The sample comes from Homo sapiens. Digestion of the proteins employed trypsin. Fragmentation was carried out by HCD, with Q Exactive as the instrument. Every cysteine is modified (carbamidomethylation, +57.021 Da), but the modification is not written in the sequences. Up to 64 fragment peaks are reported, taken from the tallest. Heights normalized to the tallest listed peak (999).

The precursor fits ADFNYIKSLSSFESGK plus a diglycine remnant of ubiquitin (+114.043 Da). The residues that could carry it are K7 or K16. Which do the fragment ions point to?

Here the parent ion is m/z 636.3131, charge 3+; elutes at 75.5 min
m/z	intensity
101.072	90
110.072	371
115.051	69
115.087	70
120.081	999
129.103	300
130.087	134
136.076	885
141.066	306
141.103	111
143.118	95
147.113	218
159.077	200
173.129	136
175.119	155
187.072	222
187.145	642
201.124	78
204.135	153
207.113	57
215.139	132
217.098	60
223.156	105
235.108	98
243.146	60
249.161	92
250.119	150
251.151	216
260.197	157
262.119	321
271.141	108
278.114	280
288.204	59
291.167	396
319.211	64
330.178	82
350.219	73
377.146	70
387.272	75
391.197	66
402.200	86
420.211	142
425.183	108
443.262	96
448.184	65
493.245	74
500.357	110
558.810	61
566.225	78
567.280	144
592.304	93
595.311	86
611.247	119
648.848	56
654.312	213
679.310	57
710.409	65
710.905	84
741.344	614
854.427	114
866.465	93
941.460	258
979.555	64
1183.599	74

With the modification at K7, the peptide reads ADFNYIK[+114.0429]SLSSFESGK. The ion evidence from y3+ at 291.167, y7+ at 741.344 and y9+ at 941.460 matches a modified K7 and not a modification on K16.

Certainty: confident
Explained peaks: 120.08 [Imm-F]; 129.10 [y1-H2O+]; 130.09 [y1-NH3+]; 136.08 [Imm-Y]; 147.11 [y1+]; 159.08 [a2+]; 173.13 [int. SL-CO]; 187.07 [b2+]; 201.12 [int. SL]; 204.14 [y2+]; 207.11 [int. SF-CO]; 217.10 [int. SF-H2O]; 235.11 [int. SF]; 250.12 [int. NY-CO]; 262.12 [int. FN]; 278.11 [int. NY]; 291.17 [y3+]; 330.18 [int. K[+114.0429]S]; 377.15 [int. DFN]; 391.20 [int. NYI]; 402.20 [y4-H2O+]; 420.21 [y4+]; 425.18 [int. FNY]; 443.26 [int. IK[+114.0429]S]; 448.18 [b4+]; 567.28 [y5+]; 592.30 [y10++]; 611.25 [b5+]; 648.85 [y11++]; 654.31 [y6+]; 741.34 [y7+]; 854.43 [y8+]; 941.46 [y9+]; 1183.60 [y10+]